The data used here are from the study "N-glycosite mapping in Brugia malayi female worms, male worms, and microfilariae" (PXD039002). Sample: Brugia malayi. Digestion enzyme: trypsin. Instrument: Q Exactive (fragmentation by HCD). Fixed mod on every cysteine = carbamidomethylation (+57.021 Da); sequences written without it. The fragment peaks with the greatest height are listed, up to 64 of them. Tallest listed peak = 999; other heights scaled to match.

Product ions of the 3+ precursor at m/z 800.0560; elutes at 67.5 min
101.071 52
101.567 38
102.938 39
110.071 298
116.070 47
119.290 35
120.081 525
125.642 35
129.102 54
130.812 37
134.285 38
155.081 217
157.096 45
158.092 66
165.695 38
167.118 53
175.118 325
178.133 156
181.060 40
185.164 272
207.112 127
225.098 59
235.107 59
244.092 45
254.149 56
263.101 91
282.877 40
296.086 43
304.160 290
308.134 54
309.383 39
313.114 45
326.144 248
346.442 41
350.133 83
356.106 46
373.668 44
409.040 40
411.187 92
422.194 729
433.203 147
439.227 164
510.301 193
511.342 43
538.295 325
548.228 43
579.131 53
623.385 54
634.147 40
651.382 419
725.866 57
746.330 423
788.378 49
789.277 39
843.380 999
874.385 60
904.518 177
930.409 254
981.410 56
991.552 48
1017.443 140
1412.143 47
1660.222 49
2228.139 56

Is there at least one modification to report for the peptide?
No.

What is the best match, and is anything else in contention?
LVTSHIPGVSFDQSSPPTDEER
Confidence: near certain, 99%
Not ruled out: -

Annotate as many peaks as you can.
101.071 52 imm. Q
101.567 38 unknown
102.938 39 unknown
110.071 298 imm. H
116.070 47 unknown
119.290 35 unknown
120.081 525 imm. F
125.642 35 unknown
129.102 54 GV-CO internal
130.812 37 unknown
134.285 38 unknown
155.081 217 PG internal
157.096 45 GV internal
158.092 66 y1-NH3
165.695 38 unknown
167.118 53 unknown
175.118 325 y1
178.133 156 unknown
181.060 40 unknown
185.164 272 a2
207.112 127 SF-CO internal
225.098 59 SH internal
235.107 59 SF internal
244.092 45 DQ internal
254.149 56 PGV internal
263.101 91 FD internal
282.877 40 unknown
296.086 43 unknown
304.160 290 y2
308.134 54 TSH-H2O internal
309.383 39 unknown
313.114 45 unknown
326.144 248 TSH internal
346.442 41 unknown
350.133 83 SFD internal
356.106 46 unknown
373.668 44 y6++
409.040 40 unknown
411.187 92 PPTD internal
422.194 729 y7++
433.203 147 y3
439.227 164 TSHI internal
510.301 193 a5
511.342 43 unknown
538.295 325 b5
548.228 43 y4
579.131 53 unknown
623.385 54 a6
634.147 40 unknown
651.382 419 b6
725.866 57 b14-H2O++
746.330 423 y6
788.378 49 unknown
789.277 39 unknown
843.380 999 y7
874.385 60 y16++
904.518 177 b9
930.409 254 y8
981.410 56 unknown
991.552 48 b10
1017.443 140 y9
1412.143 47 unknown
1660.222 49 unknown
2228.139 56 unknown